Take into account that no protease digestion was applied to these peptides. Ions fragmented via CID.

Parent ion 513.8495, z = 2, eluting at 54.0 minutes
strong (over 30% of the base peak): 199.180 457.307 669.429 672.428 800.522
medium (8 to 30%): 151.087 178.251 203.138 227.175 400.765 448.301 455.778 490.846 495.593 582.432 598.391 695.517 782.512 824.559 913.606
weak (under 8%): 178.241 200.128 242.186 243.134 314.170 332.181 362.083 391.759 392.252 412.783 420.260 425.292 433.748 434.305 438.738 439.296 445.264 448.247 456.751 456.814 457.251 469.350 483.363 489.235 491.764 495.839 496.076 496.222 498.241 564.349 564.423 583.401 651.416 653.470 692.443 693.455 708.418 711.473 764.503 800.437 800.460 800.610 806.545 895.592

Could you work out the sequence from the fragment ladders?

The precursor at m/z 513.8495 with charge 2+ has a neutral mass of 1025.684 Da.

The y series is read from the C-terminus and starts from water plus a proton (19.018):
y2 203.138: +184.120 = a gap that could be A + L/I
y3 332.181: +129.043 = E
y4 445.264: +113.083 = L/I
y6 672.428: +227.164 = a gap that could be K + V
y7 800.522: +128.094 = K
y8 913.606: +113.084 = L/I
Taking the last y ion from MH+ leaves 113.09 = L/I

b fragments, read from the N-terminus, starting with one proton (1.007):
b2 227.175: +226.168 = a mass that would fit L/I + L/I
b4 483.363: +256.188 = a mass that would fit K + K
b5 582.432: +99.069 = V
b6 695.517: +113.085 = L/I
b7 824.559: +129.042 = E
b8 895.592: +71.033 = A
(MH+ - H2O) less the final b ion: 113.09 = L/I

Joining the ladders at b 483.363 and y 672.428: 128.09 = K

Peptide match ILKKVLEAL; calc. mass 1025.685 Da. Telling L from I takes more than these masses.

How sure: 99%
Annotated peaks:
800.522,y7+
457.307,y8++
199.180,a2+
672.428,y6+
824.559,b7+
448.301,b8++
782.512,y7-H2O+
695.517,b6+
400.765,y7++
227.175,b2+
913.606,y8+
203.138,y2+
582.432,b5+
314.170,y3-H2O+
895.592,b8+
392.252,y7-NH3++
439.296,b8-H2O++
412.783,b7++
243.134,internal LE
806.545,b7-H2O+
483.363,b4+
332.181,y3+
391.759,y7-H2O++
445.264,y4+
242.186,b4++
469.350,internal LKKV
564.423,b5-H2O+